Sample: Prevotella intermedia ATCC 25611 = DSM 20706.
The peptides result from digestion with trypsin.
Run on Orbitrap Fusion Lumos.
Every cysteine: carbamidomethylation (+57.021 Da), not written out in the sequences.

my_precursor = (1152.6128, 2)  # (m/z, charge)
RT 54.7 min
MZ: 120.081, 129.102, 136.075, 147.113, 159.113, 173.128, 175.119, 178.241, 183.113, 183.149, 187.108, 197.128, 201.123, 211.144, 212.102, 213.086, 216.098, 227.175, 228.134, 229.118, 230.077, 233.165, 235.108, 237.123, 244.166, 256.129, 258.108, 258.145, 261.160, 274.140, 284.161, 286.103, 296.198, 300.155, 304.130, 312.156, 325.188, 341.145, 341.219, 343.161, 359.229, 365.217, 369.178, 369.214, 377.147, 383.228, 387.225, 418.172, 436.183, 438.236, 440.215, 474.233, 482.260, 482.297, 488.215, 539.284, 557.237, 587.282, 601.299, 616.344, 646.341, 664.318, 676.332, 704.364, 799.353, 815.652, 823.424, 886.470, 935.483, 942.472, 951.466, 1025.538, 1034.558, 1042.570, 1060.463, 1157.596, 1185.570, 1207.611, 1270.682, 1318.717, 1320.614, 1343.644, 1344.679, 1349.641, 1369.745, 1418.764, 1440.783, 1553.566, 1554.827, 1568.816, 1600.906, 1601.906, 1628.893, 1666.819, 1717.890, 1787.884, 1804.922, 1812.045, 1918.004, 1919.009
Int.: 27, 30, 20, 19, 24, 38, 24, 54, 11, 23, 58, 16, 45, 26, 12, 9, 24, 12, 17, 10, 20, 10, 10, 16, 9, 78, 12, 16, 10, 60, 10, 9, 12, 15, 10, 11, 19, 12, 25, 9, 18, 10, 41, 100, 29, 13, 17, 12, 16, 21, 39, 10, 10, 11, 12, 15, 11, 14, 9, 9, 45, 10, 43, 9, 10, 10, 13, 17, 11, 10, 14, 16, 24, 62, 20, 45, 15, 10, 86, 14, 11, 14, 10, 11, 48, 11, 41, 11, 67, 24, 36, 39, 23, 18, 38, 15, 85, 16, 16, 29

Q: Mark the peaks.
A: 237.123 y2, 676.332 y6, 886.470 y8, 1042.570 y9, 1157.596 y10, 1270.682 y11, 1369.745 y12, 1440.783 y13, 1554.827 y14, 1717.890 y15, 1804.922 y16, 1918.004 y17, 187.108 b2, 274.140 b3, 387.225 b4, 935.483 b9, 1034.558 b10, 1418.764 b13, 1628.893 b15, 1025.538 y9-NH3, 1787.884 y16-NH3, 256.129 b3-H2O, 369.214 b4-H2O, 482.297 b5-H2O, 159.113 a2, 359.229 a4, 1600.906 a15, 173.128 int. SI-CO, 183.113 int. SI-H2O, 183.149 int. PL-CO, 201.123 int. SI, 211.144 int. PL, 227.175 int. II, 228.134 int. IN, 229.118 int. ID, 230.077 int. ND, 325.188 int. PIN, 343.161 int. IND, 377.147 int. NDF, 436.183 int. SYNA, 440.215 int. PIND, 587.282 int. PINDF, 120.081 immonium F, 136.075 immonium Y, 1601.906 a15 iso1, 1919.009 y17 iso1

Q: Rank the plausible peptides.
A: SVSIISYNAVIDRPLPINDFA
Posterior probability: 0.99

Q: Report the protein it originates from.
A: Lrp/AsnC family transcriptional regulator (CTI16_04460, A0A2G9IFB0), residues 135 to 155; it is shared, with other genes numbering 4.

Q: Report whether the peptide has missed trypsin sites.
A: None were missed.